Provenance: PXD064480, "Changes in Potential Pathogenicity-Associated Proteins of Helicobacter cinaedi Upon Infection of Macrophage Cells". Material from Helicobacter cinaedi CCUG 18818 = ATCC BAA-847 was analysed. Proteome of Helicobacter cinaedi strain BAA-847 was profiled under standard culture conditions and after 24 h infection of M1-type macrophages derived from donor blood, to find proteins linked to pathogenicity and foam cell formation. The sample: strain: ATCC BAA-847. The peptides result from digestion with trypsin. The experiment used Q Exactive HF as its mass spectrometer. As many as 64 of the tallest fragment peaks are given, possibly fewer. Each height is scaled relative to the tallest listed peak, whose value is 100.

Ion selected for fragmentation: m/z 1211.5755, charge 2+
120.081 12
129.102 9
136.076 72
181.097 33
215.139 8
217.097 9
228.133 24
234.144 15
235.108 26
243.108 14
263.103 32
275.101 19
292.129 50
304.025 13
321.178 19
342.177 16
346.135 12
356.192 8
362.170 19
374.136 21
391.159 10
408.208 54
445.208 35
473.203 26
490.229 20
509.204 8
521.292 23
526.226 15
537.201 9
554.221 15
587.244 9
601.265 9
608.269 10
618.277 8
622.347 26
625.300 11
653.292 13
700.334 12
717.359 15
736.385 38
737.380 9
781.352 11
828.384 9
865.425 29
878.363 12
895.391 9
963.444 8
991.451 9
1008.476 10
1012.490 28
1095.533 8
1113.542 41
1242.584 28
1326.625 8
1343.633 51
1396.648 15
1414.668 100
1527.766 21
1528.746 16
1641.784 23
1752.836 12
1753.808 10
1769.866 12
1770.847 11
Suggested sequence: YQN[Deamidated]FVQNIATETFENTLSSSK 95%
Mods: deamidation on N3 | Theoretical neutral mass: 2421.1336 Da | Measured neutral mass: 2421.136 Da
Fragment annotation: 120.081 is imm(F), 129.102 is y1-H2O, 136.076 is imm(Y), 215.139 is TL internal, 228.133 is VQ internal, 234.144 is y2, 235.108 is N[Deamidated]F-CO internal, 243.108 is QN internal, 263.103 is N[Deamidated]F internal, 275.101 is b2-NH3, 292.129 is b2, 321.178 is y3, 342.177 is VQN internal, 356.192 is QNI internal, 362.170 is N[Deamidated]FV internal, 391.159 is QN[Deamidated]F internal, 408.208 is y4, 490.229 is QN[Deamidated]FV internal, 521.292 is y5, 526.226 is a4, 537.201 is b4-NH3, 554.221 is b4, 622.347 is y6, 625.300 is a5, 653.292 is b5, 736.385 is y7, 781.352 is b6, 865.425 is y8, 878.363 is b7-NH3, 895.391 is b7, 991.451 is b8-NH3, 1008.476 is b8, 1012.490 is y9, 1095.533 is y10-H2O, 1113.542 is y10, 1242.584 is y11, 1343.633 is y12, 1396.648 is y13-H2O, 1414.668 is y13, 1527.766 is y14, 1641.784 is y15, 1752.836 is y16-NH3, 1769.866 is y16